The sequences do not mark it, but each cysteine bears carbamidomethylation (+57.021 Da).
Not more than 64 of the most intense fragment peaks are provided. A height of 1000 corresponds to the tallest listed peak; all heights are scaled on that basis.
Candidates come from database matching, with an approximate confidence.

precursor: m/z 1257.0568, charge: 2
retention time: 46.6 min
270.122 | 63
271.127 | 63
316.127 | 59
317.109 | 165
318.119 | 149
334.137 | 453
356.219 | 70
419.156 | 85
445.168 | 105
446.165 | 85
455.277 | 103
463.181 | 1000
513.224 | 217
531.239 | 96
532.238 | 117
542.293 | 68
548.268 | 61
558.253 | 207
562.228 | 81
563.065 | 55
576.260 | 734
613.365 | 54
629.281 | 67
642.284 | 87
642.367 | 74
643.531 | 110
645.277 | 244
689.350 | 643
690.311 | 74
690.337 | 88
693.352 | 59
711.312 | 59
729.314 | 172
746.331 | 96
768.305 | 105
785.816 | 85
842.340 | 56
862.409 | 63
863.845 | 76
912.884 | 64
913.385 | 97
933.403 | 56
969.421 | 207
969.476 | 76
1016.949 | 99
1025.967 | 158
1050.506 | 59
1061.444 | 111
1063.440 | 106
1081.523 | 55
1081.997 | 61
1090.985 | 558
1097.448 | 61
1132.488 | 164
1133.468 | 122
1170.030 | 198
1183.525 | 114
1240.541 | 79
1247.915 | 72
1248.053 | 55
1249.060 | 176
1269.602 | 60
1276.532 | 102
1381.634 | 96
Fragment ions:
y2-18 316.127
internal SGGD 317.109
y2 334.137
internal LIE 356.219
y3-18 445.168
y3 463.181
b6-18 513.224
b6 531.239
internal LIEW 542.293
y4-18 558.253
y4 576.260
b7 645.277
y5 689.350
b8-17 729.314
b8 746.331
b12 1061.444
b13 1132.488
precursor-18(2+) 1248.053
b15 1276.532
y13 1381.634
First choice: GTDGSINTGGSNAGSGGDGYVLIEWE
Estimated probability: 90%
Modifications: none | Molecular formula: C105H157N29O43 | Error: +0.0 ppm | Matched intensity: 52% | Bonds covered: 10 of 25 | Protein: Glycine-rich domain-containing protein (33, Q9B088) | Precursor neutral mass: 2512.099 Da | Residues the ladder does not order: G1-I6, G9-N12, G14-S15, G16-V21, W25-E26

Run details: The sample derives from Mycobacterium phage Bxb1. Sample details: material: purified phage particles; extract: SDS lysate, S-trap tryptic digest. For digestion, trypsin was used. The measurements were made on timsTOF Pro 2.